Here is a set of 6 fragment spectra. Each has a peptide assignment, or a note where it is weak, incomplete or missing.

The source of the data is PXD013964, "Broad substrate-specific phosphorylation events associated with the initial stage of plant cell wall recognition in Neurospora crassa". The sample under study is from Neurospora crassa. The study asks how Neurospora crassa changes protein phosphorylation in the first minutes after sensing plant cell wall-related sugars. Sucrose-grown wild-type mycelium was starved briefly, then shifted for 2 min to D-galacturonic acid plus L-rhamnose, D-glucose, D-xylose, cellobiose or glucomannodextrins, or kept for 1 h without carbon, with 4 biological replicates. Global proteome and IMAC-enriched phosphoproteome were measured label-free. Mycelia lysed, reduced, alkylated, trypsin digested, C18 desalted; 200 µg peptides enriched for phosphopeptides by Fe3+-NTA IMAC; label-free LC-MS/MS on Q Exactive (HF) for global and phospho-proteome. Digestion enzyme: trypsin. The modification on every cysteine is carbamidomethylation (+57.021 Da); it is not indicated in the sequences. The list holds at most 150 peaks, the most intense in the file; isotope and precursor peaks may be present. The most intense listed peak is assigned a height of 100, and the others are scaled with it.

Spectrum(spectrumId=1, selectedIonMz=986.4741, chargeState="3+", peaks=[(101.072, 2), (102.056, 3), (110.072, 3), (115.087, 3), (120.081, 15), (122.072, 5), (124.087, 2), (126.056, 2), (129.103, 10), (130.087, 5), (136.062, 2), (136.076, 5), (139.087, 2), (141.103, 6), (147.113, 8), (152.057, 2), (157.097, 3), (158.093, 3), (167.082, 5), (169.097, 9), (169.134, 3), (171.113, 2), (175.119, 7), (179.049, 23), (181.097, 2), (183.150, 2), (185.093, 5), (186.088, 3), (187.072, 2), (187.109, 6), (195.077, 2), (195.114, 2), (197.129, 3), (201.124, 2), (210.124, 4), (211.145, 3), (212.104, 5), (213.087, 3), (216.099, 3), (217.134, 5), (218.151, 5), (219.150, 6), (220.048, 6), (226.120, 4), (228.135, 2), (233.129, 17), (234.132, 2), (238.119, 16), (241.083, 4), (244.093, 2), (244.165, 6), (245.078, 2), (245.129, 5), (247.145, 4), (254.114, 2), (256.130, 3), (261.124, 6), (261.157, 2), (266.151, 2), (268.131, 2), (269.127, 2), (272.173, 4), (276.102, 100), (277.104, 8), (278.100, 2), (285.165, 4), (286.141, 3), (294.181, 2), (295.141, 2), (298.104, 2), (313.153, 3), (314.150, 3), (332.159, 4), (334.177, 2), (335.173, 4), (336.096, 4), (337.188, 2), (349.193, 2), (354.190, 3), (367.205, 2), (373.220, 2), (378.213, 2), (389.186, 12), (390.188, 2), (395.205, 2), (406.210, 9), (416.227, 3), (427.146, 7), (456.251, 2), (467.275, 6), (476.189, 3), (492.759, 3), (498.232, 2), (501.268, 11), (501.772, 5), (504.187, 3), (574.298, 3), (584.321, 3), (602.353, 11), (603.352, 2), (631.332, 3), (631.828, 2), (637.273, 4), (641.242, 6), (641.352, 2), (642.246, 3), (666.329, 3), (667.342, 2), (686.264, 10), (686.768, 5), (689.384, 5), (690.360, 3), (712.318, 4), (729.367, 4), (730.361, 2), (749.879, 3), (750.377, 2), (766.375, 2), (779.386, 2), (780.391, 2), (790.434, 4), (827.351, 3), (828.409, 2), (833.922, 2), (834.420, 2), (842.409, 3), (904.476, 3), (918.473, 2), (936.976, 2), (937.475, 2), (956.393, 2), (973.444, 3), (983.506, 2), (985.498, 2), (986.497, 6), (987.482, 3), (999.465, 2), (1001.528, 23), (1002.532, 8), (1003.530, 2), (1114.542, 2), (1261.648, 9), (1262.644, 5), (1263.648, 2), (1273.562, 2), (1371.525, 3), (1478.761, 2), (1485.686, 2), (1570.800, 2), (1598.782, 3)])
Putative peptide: FVSPFSTTGTPAPAS(ph)PAPYPNTSPSSLAK
Chance of being right: 0.80
Not ruled out: FVSPFSTTGT(ph)PAPASPAPYPNTSPSSLAK - 0.05
These differ only in where the modification sits.
Labelled peaks, taking the likeliest candidate: [(147.113, "y1"), (218.151, "y2"), (602.353, "y6"), (689.384, "y7"), (790.434, "y8"), (904.476, "y9"), (1001.528, "y10"), (501.268, "y10(2+)"), (1261.648, "y12"), (631.332, "y12(2+)"), (247.145, "b2"), (334.177, "b3"), (766.375, "b7"), (129.103, "y1-H2O"), (130.087, "y1-NH3"), (201.124, "y2-NH3"), (492.759, "y10-NH3(2+)"), (749.879, "y15-H3PO4(2+)"), (833.922, "y17-H3PO4(2+)"), (1598.782, "b17-H3PO4"), (219.150, "a2"), (238.119, "GTP-H2O internal"), (256.130, "GTP internal"), (266.151, "PAP internal"), (268.131, "TSP-H2O internal"), (286.141, "TSP internal"), (295.141, "PNT-H2O internal"), (313.153, "PNT internal"), (314.150, "SPF-H2O internal"), (332.159, "SPF internal"), (336.096, "PAS(ph) internal"), (337.188, "PAPA internal"), (504.187, "PAPAS(ph) internal"), (120.081, "immonium F"), (136.076, "immonium Y"), (501.772, "y10(2+) 13C"), (603.352, "y6 13C"), (631.828, "y12(2+) 13C"), (750.377, "y15-H3PO4(2+) 13C"), (834.420, "y17-H3PO4(2+) 13C"), (1002.532, "y10 13C"), (1003.530, "y10 13C2"), (1262.644, "y12 13C"), (1263.648, "y12 13C2")]

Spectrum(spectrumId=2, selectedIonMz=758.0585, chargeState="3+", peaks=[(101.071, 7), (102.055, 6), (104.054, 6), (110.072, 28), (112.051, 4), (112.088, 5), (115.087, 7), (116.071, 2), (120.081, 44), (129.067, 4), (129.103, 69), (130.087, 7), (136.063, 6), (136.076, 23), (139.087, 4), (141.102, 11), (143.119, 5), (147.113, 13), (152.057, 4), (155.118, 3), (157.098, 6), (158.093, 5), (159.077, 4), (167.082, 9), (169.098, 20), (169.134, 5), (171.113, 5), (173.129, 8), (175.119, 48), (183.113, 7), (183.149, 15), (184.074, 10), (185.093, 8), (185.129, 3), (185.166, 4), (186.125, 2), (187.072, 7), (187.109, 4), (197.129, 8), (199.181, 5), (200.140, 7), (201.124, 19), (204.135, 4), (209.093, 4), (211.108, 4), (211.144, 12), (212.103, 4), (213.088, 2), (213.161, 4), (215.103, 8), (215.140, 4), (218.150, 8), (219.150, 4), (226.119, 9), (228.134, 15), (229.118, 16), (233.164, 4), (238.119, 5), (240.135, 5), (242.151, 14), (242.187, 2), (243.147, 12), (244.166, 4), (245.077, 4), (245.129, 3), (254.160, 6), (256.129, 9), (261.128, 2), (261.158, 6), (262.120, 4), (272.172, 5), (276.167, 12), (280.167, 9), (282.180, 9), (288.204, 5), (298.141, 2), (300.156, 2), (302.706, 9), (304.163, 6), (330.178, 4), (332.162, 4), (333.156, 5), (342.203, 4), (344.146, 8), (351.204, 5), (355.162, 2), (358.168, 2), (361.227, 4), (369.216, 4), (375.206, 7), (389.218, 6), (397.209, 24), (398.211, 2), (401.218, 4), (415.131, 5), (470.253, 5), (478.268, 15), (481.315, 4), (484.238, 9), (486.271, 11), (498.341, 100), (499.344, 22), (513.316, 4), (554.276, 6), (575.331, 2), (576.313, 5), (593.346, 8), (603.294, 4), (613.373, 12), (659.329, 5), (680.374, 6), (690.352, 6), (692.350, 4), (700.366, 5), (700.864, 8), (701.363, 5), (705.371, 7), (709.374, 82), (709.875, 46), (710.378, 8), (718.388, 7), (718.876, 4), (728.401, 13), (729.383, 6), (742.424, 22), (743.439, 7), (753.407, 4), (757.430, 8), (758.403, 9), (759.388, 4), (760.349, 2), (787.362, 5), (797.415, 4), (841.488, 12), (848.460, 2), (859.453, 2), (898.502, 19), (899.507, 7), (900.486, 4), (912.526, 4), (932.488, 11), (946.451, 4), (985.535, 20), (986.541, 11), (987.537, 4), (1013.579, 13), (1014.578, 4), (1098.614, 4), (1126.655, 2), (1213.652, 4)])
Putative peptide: NKS(ph)PLASPALDLSGLDDPLIR
Chance of being right: 0.65
Not ruled out: NKSPLAS(ph)PALDLSGLDDPLIR - 0.30
These differ only in where the modification sits.
Labelled peaks, taking the likeliest candidate: [(175.119, "y1"), (288.204, "y2"), (498.341, "y4"), (613.373, "y5"), (728.401, "y6"), (841.488, "y7"), (898.502, "y8"), (985.535, "y9"), (1098.614, "y10"), (1213.652, "y11"), (243.147, "b2"), (946.451, "b9"), (158.093, "y1-NH3"), (481.315, "y4-NH3"), (226.119, "b2-NH3"), (593.346, "b6-H3PO4"), (680.374, "b7-H3PO4"), (760.349, "b7-H2O"), (389.218, "b8-H3PO4(2+)"), (848.460, "b9-H3PO4"), (238.119, "ASP-H2O internal"), (256.129, "ASP internal"), (300.156, "ALD internal"), (342.203, "LDL internal"), (344.146, "LDD internal"), (369.216, "PLAS internal"), (397.209, "PALD internal"), (112.088, "immonium R-NH3"), (398.211, "PALD internal 13C"), (499.344, "y4 13C"), (899.507, "y8 13C"), (986.541, "y9 13C"), (987.537, "y9 13C2")]

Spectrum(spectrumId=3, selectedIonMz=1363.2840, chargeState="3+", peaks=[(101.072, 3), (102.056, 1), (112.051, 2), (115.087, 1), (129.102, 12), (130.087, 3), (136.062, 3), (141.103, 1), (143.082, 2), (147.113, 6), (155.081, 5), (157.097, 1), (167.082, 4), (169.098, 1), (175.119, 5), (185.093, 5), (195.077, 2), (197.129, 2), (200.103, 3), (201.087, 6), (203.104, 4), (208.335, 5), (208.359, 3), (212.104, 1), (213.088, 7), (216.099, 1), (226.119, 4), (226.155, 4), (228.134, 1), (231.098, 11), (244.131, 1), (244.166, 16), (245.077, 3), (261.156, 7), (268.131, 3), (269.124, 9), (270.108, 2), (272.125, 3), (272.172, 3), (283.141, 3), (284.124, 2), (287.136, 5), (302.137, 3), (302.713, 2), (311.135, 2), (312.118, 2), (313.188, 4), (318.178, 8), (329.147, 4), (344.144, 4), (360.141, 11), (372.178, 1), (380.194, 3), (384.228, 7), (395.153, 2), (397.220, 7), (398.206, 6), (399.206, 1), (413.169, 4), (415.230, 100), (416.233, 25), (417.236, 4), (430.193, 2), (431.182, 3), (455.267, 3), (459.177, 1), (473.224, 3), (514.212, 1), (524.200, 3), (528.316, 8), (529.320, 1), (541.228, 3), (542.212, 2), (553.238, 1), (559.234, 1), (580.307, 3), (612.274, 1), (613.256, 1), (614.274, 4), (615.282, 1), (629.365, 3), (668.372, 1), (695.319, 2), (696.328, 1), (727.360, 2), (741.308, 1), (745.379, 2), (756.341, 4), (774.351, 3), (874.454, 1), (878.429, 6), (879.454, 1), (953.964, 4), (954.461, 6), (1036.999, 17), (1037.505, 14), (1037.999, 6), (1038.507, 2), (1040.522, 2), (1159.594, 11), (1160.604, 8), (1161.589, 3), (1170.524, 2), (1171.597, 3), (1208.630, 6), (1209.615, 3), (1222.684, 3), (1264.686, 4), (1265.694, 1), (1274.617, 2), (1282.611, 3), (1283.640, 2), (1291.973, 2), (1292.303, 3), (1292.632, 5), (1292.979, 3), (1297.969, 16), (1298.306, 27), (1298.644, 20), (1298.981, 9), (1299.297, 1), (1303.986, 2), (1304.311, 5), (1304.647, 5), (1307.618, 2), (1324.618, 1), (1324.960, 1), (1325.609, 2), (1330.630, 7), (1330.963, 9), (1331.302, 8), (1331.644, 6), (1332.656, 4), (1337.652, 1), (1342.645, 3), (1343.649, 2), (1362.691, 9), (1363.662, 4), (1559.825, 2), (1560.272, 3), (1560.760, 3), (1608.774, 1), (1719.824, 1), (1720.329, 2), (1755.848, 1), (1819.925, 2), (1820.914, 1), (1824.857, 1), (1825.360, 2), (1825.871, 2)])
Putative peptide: TEEIETAPAPEPEAERRPS(ph)PAAATAEPATEAAAAAAAS(ph)PK
Chance of being right: 0.90
Not ruled out: nothing close
Molecular formula: C166H269N47O69P2; Theoretical neutral mass: 4086.8460 Da; Bond coverage: 9 of 39
Labelled peaks: [(147.113, "y1"), (244.166, "y2"), (553.238, "y5"), (695.319, "y7"), (231.098, "b2"), (360.141, "b3"), (473.224, "b4"), (774.351, "b7"), (953.964, "b17(2+)"), (129.102, "y1-H2O"), (130.087, "y1-NH3"), (226.155, "y2-H2O"), (313.188, "y3-H3PO4"), (157.097, "y3-H3PO4(2+)"), (384.228, "y4-H3PO4"), (455.267, "y5-H3PO4"), (228.134, "y5-H3PO4(2+)"), (668.372, "y8-H3PO4"), (1208.630, "y14-H3PO4"), (1819.925, "y21-H3PO4"), (1608.774, "y33-H3PO4(2+)"), (213.088, "b2-H2O"), (756.341, "b7-H2O"), (1036.999, "b19-H3PO4(2+)"), (1342.645, "b26-H3PO4(2+)"), (203.104, "a2"), (1330.630, "precursor-H3PO4(3+)"), (226.119, "AAT-H2O internal"), (244.131, "AAT internal"), (272.125, "EAA internal"), (284.124, "ETA-H2O internal"), (302.137, "ETA internal"), (372.178, "EEI internal"), (102.056, "immonium E"), (954.461, "b17(2+) 13C"), (1037.505, "b19-H3PO4(2+) 13C"), (1037.999, "b19-H3PO4(2+) 13C2"), (1038.507, "b19-H3PO4(2+) 13C3"), (1330.963, "precursor-H3PO4(3+) 13C"), (1331.302, "precursor-H3PO4(3+) 13C2"), (1331.644, "precursor-H3PO4(3+) 13C3"), (1820.914, "y21-H3PO4 13C")]

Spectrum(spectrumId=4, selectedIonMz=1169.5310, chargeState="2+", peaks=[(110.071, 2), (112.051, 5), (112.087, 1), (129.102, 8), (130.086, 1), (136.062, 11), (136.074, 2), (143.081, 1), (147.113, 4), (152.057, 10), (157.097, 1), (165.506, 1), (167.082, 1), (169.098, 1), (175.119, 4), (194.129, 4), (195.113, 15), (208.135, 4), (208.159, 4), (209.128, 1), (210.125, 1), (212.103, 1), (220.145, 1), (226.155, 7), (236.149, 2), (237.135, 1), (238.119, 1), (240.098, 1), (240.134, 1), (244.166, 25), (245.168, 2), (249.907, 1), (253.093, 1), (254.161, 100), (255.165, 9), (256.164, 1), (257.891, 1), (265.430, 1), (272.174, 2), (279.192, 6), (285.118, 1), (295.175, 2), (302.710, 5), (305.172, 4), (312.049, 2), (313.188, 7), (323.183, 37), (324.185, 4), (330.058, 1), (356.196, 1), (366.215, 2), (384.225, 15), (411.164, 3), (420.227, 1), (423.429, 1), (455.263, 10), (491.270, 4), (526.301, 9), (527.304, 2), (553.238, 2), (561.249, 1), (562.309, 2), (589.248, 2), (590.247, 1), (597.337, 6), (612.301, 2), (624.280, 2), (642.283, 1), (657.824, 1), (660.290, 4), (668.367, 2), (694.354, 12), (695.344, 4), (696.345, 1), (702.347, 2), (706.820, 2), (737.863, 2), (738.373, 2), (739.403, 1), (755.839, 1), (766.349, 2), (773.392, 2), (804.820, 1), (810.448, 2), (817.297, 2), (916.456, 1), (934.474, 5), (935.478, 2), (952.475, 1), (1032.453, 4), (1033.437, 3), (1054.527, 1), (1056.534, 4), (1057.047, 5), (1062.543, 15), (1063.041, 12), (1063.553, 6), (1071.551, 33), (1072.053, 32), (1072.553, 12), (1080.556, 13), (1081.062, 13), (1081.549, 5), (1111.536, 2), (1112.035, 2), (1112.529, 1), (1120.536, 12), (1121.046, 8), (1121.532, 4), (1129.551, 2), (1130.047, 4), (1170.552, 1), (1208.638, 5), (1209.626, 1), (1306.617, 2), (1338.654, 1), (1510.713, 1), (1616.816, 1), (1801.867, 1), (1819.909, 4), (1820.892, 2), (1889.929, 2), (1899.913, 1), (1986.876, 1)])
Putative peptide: RPS(ph)PAAATAEPATEAAAAAAAS(ph)PK
Chance of being right: 0.99
Not ruled out: nothing close
Molecular formula: C92H154N28O39P2; Theoretical neutral mass: 2337.0403 Da; Bond coverage: 10 of 23
Labelled peaks: [(147.113, "y1"), (244.166, "y2"), (411.164, "y3"), (553.238, "y5"), (624.280, "y6"), (766.349, "y8"), (1306.617, "y14"), (254.161, "b2"), (589.248, "b5"), (660.290, "b6"), (1032.453, "b10"), (129.102, "y1-H2O"), (130.086, "y1-NH3"), (226.155, "y2-H2O"), (313.188, "y3-H3PO4"), (384.225, "y4-H3PO4"), (455.263, "y5-H3PO4"), (526.301, "y6-H3PO4"), (597.337, "y7-H3PO4"), (668.367, "y8-H3PO4"), (739.403, "y9-H3PO4"), (810.448, "y10-H3PO4"), (561.249, "y12-NH3(2+)"), (1208.638, "y14-H3PO4"), (1819.909, "y21-H3PO4"), (236.149, "b2-H2O"), (237.135, "b2-NH3"), (323.183, "b3-H3PO4"), (491.270, "b5-H3PO4"), (562.309, "b6-H3PO4"), (642.283, "b6-H2O"), (934.474, "b10-H3PO4"), (706.820, "b14-H2O(2+)"), (702.347, "b15-H3PO4(2+)"), (737.863, "b16-H3PO4(2+)"), (773.392, "b17-H3PO4(2+)"), (1616.816, "b18-H3PO4"), (1120.536, "precursor-H3PO4(2+)"), (143.081, "AA internal"), (169.098, "PA internal"), (240.134, "PAA internal"), (112.087, "immonium R-NH3"), (245.168, "y2 13C"), (255.165, "b2 13C"), (324.185, "b3-H3PO4 13C"), (527.304, "y6-H3PO4 13C"), (590.247, "b5 13C"), (935.478, "b10-H3PO4 13C"), (1121.046, "precursor-H3PO4(2+) 13C")]

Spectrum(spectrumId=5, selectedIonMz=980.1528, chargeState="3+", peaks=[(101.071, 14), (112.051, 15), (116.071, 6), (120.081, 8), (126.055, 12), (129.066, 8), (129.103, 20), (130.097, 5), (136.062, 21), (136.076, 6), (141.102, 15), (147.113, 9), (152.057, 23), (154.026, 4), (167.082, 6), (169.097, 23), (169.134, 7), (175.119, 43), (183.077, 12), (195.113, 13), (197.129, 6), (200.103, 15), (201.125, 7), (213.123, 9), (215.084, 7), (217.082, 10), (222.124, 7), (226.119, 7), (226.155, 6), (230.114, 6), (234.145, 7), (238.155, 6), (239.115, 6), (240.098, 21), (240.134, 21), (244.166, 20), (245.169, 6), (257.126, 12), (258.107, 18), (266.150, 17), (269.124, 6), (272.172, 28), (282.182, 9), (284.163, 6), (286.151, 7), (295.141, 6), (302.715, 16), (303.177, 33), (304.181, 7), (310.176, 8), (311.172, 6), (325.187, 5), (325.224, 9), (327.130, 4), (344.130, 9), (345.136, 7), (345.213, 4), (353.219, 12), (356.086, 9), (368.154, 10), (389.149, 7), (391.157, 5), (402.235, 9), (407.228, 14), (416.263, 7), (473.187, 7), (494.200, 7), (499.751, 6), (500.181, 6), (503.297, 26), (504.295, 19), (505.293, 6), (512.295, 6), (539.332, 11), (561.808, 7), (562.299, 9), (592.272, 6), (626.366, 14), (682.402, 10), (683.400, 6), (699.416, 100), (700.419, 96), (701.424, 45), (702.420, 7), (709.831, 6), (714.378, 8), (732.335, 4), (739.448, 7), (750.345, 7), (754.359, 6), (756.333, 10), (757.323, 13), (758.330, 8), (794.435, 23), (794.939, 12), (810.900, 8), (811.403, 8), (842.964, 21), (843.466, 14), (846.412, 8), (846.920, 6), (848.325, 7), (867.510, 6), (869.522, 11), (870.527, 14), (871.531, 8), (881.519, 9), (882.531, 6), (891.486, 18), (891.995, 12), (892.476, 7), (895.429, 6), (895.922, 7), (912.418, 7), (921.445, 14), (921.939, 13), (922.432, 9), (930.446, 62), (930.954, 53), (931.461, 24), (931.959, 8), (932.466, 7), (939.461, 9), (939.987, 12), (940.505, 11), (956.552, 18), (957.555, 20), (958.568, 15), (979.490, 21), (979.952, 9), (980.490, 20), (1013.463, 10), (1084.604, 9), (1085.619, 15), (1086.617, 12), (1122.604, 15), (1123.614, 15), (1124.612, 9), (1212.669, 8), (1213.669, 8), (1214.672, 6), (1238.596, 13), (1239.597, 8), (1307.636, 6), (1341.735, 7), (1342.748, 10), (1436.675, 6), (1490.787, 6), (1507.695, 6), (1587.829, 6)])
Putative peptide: ASS(ph)PVQESPPPPPPPAAQQQQISGPIPR
Chance of being right: 0.45
Not ruled out: ASSPVQES(ph)PPPPPPPAAQQQQISGPIPR - 0.30; AS(ph)SPVQESPPPPPPPAAQQQQISGPIPR - 0.10
These differ only in where the modification sits.
Labelled peaks, taking the likeliest candidate: [(175.119, "y1"), (272.172, "y2"), (539.332, "y5"), (626.366, "y6"), (739.448, "y7"), (867.510, "y8"), (794.435, "y15(2+)"), (842.964, "y16(2+)"), (891.486, "y17(2+)"), (848.325, "b8-H2O"), (101.071, "immonium Q"), (794.939, "y15(2+) 13C"), (843.466, "y16(2+) 13C"), (891.995, "y17(2+) 13C")]

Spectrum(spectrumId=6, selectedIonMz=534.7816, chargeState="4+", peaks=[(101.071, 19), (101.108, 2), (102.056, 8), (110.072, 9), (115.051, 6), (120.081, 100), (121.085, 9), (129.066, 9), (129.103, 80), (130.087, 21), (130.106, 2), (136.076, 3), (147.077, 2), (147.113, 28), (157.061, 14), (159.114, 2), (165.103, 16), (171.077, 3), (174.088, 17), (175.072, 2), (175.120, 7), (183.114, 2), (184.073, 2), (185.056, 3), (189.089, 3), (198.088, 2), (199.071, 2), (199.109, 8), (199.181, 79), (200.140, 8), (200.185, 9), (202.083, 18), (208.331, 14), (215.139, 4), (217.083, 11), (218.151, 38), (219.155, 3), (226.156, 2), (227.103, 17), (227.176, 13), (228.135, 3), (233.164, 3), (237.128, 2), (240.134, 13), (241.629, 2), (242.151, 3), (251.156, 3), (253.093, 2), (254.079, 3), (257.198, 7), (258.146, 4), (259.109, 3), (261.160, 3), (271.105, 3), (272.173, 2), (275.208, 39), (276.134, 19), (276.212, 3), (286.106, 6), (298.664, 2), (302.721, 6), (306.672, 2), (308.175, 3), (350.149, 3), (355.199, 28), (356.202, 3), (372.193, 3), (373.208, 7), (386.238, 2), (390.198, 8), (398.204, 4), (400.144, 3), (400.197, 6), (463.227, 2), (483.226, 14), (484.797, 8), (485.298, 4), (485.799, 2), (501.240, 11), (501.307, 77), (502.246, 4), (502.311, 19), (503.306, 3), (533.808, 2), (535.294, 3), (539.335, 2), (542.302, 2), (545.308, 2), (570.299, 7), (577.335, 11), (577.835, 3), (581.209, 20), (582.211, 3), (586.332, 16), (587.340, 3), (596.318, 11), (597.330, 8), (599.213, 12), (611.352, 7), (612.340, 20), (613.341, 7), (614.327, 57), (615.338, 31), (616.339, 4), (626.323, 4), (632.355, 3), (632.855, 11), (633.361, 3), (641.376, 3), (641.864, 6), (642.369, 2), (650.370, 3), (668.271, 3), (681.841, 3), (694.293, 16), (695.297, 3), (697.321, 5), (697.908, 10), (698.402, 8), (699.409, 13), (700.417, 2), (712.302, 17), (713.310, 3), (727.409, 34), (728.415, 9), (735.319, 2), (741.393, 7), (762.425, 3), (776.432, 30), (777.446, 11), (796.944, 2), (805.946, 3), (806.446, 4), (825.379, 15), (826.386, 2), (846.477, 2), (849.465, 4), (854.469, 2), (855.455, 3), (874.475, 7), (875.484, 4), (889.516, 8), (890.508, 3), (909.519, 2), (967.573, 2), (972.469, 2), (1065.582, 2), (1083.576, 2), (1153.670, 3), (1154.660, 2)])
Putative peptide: LINSSEIQS(ph)VLRTPKGDAK
Chance of being right: 0.70
Not ruled out: LINSSEIQSVLRT(ph)PKGDAK - 0.30
These differ only in where the modification sits.
Labelled peaks, taking the likeliest candidate: [(147.113, "y1"), (218.151, "y2"), (390.198, "y4"), (615.338, "y6"), (308.175, "y6(2+)"), (626.323, "y11(2+)"), (570.299, "y15(3+)"), (227.176, "b2"), (129.103, "y1-H2O"), (130.087, "y1-NH3"), (200.140, "y2-H2O"), (372.193, "y4-H2O"), (597.330, "y6-H2O"), (854.469, "y8-H2O"), (855.455, "y8-NH3"), (967.573, "y9-H2O"), (1153.670, "y11-H3PO4"), (577.335, "y11-H3PO4(2+)"), (641.376, "y12-H3PO4(2+)"), (681.841, "y12-NH3(2+)"), (697.908, "y13-H3PO4(2+)"), (762.425, "y14-H3PO4(2+)"), (805.946, "y15-H3PO4(2+)"), (849.465, "y16-H3PO4(2+)"), (199.181, "a2"), (398.204, "PKGD internal"), (101.071, "immonium Q"), (101.108, "immonium K"), (102.056, "immonium E"), (130.106, "y1-H2O 13C"), (200.185, "a2 13C"), (219.155, "y2 13C"), (577.835, "y11-H3PO4(2+) 13C"), (616.339, "y6 13C"), (806.446, "y15-H3PO4(2+) 13C")]